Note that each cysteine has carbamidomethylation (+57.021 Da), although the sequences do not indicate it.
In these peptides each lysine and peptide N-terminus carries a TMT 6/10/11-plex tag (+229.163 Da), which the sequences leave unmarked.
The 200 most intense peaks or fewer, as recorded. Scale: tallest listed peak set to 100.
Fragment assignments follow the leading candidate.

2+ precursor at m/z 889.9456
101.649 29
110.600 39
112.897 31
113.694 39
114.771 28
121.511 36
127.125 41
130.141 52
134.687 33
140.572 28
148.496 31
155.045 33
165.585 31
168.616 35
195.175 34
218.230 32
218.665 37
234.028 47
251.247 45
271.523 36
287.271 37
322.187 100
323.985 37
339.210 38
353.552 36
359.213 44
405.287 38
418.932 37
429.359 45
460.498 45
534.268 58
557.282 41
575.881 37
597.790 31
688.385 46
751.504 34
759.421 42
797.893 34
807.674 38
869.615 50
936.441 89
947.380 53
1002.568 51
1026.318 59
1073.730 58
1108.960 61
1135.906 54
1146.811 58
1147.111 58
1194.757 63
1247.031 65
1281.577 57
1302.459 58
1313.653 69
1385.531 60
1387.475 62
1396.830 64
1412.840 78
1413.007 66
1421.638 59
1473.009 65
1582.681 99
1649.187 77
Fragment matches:
mz,ion
322.187,y2 +FR
534.268,y4 +PD
359.213,b1 +E
688.385,b4 +VVM
759.421,b5 +A
127.125,reporter
130.141,reporter
Putative peptide: EVVMALEEDPDFR
Confidence: 90%
Modified residues: only the fixed ones
Chemical formula: C75[13C]4H124N17[15N]O26S
Calculated mass: 1777.8759 Da
Bonds covered: 5 of 12
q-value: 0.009
Stretches of unproven order: V2-M4, L6-D9, P10-D11, F12-R13

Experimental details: Organism: Mytilus galloprovincialis. Recorded for this sample: run type: fraction series; material: gills; mixed conditions: control, solvent control (acetone) and TDCPP 10 µg/L at 7 and 28 days; extract: high pH reversed-phase peptide fraction; fraction: fraction 1. Digestion enzyme: trypsin. The experiment used LTQ Orbitrap Elite as its mass spectrometer.